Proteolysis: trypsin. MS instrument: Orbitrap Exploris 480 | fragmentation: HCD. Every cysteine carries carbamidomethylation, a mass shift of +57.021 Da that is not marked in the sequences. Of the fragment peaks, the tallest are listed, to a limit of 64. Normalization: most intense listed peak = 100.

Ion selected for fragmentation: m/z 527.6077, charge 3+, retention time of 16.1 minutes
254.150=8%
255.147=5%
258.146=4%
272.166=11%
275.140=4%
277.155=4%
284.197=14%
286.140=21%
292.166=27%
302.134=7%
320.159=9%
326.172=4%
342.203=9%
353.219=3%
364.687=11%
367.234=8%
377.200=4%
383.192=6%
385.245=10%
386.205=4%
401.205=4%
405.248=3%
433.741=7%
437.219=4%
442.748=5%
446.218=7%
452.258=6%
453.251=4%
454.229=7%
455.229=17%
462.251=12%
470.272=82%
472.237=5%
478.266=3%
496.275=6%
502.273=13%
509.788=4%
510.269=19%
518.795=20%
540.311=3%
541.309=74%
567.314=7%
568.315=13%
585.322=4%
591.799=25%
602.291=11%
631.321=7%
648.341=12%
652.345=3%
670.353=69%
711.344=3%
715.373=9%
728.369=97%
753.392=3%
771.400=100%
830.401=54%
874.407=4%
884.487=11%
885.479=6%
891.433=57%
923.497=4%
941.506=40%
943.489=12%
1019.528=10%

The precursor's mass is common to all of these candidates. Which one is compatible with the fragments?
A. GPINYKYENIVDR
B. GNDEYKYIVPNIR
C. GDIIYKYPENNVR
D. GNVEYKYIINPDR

Answer: C

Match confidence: 99%
What each peak is: a3 258.146, b3 286.140, int. DII 342.203, y6 2+ 364.687, int. IYK 405.248, y7-H2O 2+ 437.219, y7 2+ 446.218, int. YKY 455.229, y4 502.273, y8 2+ 510.269, int. IYKY 568.315, y9 2+ 591.799, y5 631.321, y10 2+ 648.341, y6-NH3 711.344, y6 728.369, y12-H2O 2+ 753.392, y7-NH3 874.407, y7 891.433, y8 1019.528
Probable co-eluting peptide: LGLTEAPTPR (2+, m/z 527.80): b3 284.197, b4 385.245, y4 470.272, y5 541.309, b6 585.322, y6 670.353, y7 771.400, y8 884.487, y9 941.506